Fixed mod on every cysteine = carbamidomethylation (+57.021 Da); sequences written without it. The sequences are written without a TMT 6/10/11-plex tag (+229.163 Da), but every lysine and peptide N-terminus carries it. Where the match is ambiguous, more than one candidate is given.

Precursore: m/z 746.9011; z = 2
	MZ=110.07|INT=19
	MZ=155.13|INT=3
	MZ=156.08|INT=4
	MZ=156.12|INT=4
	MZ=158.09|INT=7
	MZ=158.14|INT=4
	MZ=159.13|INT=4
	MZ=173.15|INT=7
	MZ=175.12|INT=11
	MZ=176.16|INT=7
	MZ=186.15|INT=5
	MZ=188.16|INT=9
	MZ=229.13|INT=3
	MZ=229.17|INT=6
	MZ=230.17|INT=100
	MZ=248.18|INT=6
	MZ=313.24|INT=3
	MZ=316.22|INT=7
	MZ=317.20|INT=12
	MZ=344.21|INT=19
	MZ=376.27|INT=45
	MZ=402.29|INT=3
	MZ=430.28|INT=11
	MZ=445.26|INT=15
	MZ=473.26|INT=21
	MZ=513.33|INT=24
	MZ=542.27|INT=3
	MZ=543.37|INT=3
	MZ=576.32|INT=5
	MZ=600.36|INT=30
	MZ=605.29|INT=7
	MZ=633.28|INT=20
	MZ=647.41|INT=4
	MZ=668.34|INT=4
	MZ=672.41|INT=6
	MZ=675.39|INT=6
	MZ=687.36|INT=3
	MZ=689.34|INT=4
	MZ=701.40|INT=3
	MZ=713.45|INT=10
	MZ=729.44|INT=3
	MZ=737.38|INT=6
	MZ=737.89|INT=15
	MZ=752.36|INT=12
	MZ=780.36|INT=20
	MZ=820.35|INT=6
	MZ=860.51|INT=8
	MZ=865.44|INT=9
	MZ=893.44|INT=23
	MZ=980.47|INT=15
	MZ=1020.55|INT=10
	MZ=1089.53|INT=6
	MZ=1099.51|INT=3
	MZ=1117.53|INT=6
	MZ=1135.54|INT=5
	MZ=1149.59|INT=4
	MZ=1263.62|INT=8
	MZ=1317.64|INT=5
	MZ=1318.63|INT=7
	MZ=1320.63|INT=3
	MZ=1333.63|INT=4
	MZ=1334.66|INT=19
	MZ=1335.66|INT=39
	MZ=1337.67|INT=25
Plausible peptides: {"NECFLSHK": "confident, 99%"}
Mods: only the fixed ones | Chemical formula: C60[13C]8H107N15[15N]2O18S | Cleavages seen: 7 of 7 | Source protein: Albumin (ALB, P02769) | Residues: 123-130 | Protein's organism: Bos taurus | Precursor neutral mass: 1491.788 Da | Stretches of unproven order: none
Interpreted peaks: imm. H (110.07); tag ion (230.17); a(1) (316.22); b(1) (344.21); y(1) (376.27); a(2) (445.26); b(2) (473.26); y(2) (513.33); y(3) (600.36); a(3) (605.29); b(3) (633.28); y(4) (713.45); precursor-H2O(2+) (737.89); a(4) (752.36); b(4) (780.36); y(5) (860.51); a(5) (865.44); b(5) (893.44); b(6) (980.47); y(6) (1020.55); a(7) (1089.53); b(7)-H2O (1099.51); b(7) (1117.53); y(7) (1149.59)

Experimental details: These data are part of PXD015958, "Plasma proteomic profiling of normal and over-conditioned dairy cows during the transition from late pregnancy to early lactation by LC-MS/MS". The sample originates from Bos taurus. Sample details: strain: Holstein; material: blood plasma. Protein digestion was performed with trypsin. Spectra from Q Exactive Plus.